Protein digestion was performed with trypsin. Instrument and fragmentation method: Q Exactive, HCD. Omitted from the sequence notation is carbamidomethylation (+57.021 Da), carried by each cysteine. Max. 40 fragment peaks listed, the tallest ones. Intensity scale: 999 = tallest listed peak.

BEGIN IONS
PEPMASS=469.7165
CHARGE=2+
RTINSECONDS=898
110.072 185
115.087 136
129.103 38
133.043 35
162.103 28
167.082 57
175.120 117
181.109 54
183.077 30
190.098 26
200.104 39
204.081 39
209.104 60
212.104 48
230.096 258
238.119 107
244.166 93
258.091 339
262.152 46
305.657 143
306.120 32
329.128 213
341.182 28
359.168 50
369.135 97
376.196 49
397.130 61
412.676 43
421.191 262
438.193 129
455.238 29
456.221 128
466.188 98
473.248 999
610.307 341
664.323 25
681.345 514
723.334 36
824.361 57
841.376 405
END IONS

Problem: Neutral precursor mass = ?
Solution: Taking the proton mass 1.00728 off the m/z and then multiplying by 2 gives 937.418 Da.

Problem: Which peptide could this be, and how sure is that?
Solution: PCAHPNSR
Estimated probability: 99%
Could also be: none in contention

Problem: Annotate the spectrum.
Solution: y4 (473.248), y6 (681.345), y7 (841.376), y5 (610.307), b2 (258.091), y7 2+ (421.191), a2 (230.096), b3 (329.128), H immonium (110.072), y5 2+ (305.657), a4 (438.193), y4-NH3 (456.221), y1 (175.120), b4 (466.188), internal CAH (369.135), internal AH (209.104), internal AH-CO (181.109), y3-NH3 (359.168), y3 (376.196), internal PN (212.104), y2 (262.152), y7-NH3 2+ (412.676), C(cam) immonium (133.043), y4-H2O (455.238), y6-NH3 (664.323)

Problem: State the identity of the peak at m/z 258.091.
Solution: m/z 258.091 is labelled b2, which refers to the first 2 residues (PC), charge 1+.

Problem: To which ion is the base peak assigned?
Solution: m/z 473.248 corresponds to y4, i.e. the last 4 residues (PNSR), charge 1+.